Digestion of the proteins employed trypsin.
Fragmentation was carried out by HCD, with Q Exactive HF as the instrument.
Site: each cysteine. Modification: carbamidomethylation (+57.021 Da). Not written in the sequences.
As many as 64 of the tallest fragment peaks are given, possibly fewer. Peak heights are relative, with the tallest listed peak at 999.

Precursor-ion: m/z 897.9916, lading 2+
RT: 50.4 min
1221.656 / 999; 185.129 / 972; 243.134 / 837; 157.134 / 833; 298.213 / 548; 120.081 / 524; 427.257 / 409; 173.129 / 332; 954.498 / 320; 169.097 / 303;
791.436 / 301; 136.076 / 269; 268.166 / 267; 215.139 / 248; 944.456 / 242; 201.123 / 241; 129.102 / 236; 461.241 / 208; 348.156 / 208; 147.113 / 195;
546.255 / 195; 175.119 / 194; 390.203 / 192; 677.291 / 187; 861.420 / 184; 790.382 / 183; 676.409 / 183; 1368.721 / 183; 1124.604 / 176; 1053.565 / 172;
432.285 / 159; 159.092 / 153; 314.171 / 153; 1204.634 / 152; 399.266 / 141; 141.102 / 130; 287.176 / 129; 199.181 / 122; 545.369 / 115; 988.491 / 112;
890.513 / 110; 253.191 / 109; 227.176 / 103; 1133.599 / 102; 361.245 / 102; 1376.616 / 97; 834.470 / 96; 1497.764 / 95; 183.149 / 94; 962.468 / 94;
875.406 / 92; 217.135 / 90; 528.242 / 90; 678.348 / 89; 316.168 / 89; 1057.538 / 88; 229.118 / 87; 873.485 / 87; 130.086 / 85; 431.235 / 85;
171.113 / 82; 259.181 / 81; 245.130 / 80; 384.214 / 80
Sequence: AIIEFPAVYDMLATIK 99%
Chemical formula: C85H135N17O23S; Monoisotopic mass: 1793.9637 Da; Bonds covered: 13 of 15; Precursor neutral mass: 1793.969 Da
Fragment matches:
1221.656 / 999 <y11>; 185.129 / 972 <b2>; 243.134 / 837 <internal-IE>; 157.134 / 833 <a2>; 298.213 / 548 <b3>; 120.081 / 524 <imm F>; 427.257 / 409 <b4>; 173.129 / 332 <?>; 954.498 / 320 <y8>; 169.097 / 303 <internal-PA>;
791.436 / 301 <y7>; 136.076 / 269 <imm Y>; 268.166 / 267 <internal-PAV>; 215.139 / 248 <internal-TI>; 944.456 / 242 <?>; 201.123 / 241 <?>; 129.102 / 236 <y1-18>; 461.241 / 208 <?>; 348.156 / 208 <?>; 147.113 / 195 <y1>;
546.255 / 195 <internal-PAVYD>; 175.119 / 194 <?>; 390.203 / 192 <internal-IEF>; 677.291 / 187 <?>; 861.420 / 184 <?>; 790.382 / 183 <?>; 676.409 / 183 <y6>; 1368.721 / 183 <y12>; 1124.604 / 176 <y10>; 1053.565 / 172 <y9>;
432.285 / 159 <y4>; 159.092 / 153 <?>; 314.171 / 153 <?>; 1204.634 / 152 <y11-17>; 399.266 / 141 <?>; 141.102 / 130 <internal-PA-28>; 287.176 / 129 <?>; 199.181 / 122 <internal-II-28>; 545.369 / 115 <y5>; 988.491 / 112 <?>;
890.513 / 110 <?>; 253.191 / 109 <?>; 227.176 / 103 <internal-II>; 1133.599 / 102 <?>; 361.245 / 102 <y3>; 1376.616 / 97 <?>; 834.470 / 96 <?>; 1497.764 / 95 <y13>; 183.149 / 94 <?>; 962.468 / 94 <?>;
875.406 / 92 <?>; 217.135 / 90 <internal-FP-28>; 528.242 / 90 <?>; 678.348 / 89 <?>; 316.168 / 89 <internal-FPA>; 1057.538 / 88 <?>; 229.118 / 87 <?>; 873.485 / 87 <?>; 130.086 / 85 <y1-17>; 431.235 / 85 <?>;
171.113 / 82 <internal-AV>; 259.181 / 81 <?>; 245.130 / 80 <internal-FP>; 384.214 / 80 <?>